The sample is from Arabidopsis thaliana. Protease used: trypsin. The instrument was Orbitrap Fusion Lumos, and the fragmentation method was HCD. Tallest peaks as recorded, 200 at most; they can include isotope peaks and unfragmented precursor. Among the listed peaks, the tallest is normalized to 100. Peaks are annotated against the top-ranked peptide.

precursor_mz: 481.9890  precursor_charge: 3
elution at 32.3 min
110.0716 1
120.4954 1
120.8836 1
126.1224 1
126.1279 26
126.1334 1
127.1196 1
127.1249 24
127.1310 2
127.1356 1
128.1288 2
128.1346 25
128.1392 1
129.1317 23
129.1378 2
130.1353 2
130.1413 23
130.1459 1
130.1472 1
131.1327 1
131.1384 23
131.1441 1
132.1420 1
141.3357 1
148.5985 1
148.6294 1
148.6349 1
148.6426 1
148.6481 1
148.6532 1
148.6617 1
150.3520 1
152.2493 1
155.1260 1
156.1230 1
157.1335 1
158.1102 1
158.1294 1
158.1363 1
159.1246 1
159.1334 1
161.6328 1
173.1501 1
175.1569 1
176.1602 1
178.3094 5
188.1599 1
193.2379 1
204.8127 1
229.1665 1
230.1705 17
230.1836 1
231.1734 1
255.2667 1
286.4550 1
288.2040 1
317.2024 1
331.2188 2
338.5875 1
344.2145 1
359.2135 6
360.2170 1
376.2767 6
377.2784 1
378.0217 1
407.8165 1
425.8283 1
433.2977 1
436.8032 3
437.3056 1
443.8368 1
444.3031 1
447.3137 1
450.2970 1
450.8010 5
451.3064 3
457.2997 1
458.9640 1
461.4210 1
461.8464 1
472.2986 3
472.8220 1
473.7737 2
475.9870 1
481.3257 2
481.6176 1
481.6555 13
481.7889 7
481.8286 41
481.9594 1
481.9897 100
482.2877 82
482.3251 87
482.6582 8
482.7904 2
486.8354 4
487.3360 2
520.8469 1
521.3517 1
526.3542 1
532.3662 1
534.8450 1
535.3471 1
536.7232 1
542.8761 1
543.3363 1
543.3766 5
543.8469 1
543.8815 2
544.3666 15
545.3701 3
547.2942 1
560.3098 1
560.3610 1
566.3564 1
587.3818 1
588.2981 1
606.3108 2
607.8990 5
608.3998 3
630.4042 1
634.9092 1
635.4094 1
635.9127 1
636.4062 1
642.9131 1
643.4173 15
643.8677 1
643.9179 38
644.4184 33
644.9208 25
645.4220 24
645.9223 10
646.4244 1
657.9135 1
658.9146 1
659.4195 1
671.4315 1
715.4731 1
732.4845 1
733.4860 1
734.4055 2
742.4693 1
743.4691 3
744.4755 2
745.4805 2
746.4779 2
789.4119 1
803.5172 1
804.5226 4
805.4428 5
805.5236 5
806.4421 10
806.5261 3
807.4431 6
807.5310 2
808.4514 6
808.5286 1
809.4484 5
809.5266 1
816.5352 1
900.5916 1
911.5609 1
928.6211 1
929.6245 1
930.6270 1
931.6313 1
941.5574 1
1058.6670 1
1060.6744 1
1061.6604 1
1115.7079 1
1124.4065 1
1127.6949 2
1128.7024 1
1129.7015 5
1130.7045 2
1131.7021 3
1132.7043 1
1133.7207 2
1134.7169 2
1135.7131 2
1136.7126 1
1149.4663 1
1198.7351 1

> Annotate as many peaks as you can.
376.2767 (y1 +K(tmt)), 447.3137 (y2 +A), 544.3666 (y3 +P), 486.8354 (y5²⁺ +AK(tmt)), 543.3766 (y6²⁺ +I), 359.2135 (b1 +(tmt)-E), 472.2986 (b2 +I), 543.3363 (b3 +A), 900.5916 (b4 +K(tmt)), 450.8010 (b4²⁺), 534.8450 (b6²⁺ +PA), 526.3542 (y3-H2O), 331.2188 (a1), 444.3031 (a2), 475.9870 (precursor-H2O³⁺), 481.9897 (precursor³⁺), 230.1705 (tag ion), 126.1224 (reporter ion), 126.1279 (reporter ion), 126.1334 (reporter ion), 127.1196 (reporter ion), 127.1249 (reporter ion), 127.1310 (reporter ion), 127.1356 (reporter ion), 128.1288 (reporter ion), 128.1346 (reporter ion), 128.1392 (reporter ion), 129.1317 (reporter ion), 129.1378 (reporter ion), 130.1353 (reporter ion), 130.1413 (reporter ion), 130.1459 (reporter ion), 130.1472 (reporter ion), 131.1327 (reporter ion), 131.1384 (reporter ion), 131.1441 (reporter ion), 132.1420 (reporter ion+i), 231.1734 (tag ion+i), 360.2170 (b1+i), 377.2784 (y1+i), 451.3064 (b4²⁺+i), 482.3251 (precursor³⁺+i), 482.6582 (precursor³⁺+2i), 487.3360 (y5²⁺+i), 535.3471 (b6²⁺+i), 543.8815 (y6²⁺+i), 545.3701 (y3+i)

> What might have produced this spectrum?
(tmt)-EIAK(tmt)PAK(tmt)
Probability correct: 99%

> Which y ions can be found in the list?
y1, y2, y3, y5 and y6.

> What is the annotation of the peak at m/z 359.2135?
The peak at m/z 359.2135 is the ion b1, which here means the first residue (E), charge 1+.

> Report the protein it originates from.
NADP-dependent glyceraldehyde-3-phosphate dehydrogenase (ALDH11A3, Q1WIQ6), residues 102 to 108; it is shared, with other genes numbering 2.